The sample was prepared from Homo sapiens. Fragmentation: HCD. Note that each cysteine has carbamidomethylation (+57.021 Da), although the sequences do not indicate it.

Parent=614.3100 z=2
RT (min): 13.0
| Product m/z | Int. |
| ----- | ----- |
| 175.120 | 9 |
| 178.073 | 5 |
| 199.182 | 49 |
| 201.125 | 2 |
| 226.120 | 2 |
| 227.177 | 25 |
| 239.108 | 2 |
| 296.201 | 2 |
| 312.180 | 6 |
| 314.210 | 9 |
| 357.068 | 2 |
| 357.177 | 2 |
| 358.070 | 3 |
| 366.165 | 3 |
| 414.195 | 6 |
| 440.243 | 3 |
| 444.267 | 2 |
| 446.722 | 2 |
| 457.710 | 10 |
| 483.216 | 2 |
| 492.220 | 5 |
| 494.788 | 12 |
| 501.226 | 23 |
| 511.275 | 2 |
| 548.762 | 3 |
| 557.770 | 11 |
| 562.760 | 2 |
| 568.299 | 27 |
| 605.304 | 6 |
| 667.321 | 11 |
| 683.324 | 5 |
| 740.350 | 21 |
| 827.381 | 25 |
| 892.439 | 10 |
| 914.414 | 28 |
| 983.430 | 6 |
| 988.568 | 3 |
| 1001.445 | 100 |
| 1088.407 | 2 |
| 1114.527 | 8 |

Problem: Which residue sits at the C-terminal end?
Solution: Arginine, R.

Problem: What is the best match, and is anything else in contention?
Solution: ILSSSGDGAQHR, probability 0.99

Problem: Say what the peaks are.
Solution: 1001.445 (y10), 199.182 (a2), 914.414 (y9), 568.299 (y5), 227.177 (b2), 827.381 (y8), 501.226 (y10++), 740.350 (y7), 557.770 (y11++), 457.710 (y9++), 314.210 (b3), 175.120 (y1), 1114.527 (y11), 983.430 (y10-H2O), 605.304 (p-H2O++), 312.180 (y2), 414.195 (y8++), 492.220 (y10-H2O++), 683.324 (y6), 548.762 (y11-H2O++), 440.243 (y3), 201.125 (int LS), 511.275 (y4), 296.201 (b3-H2O)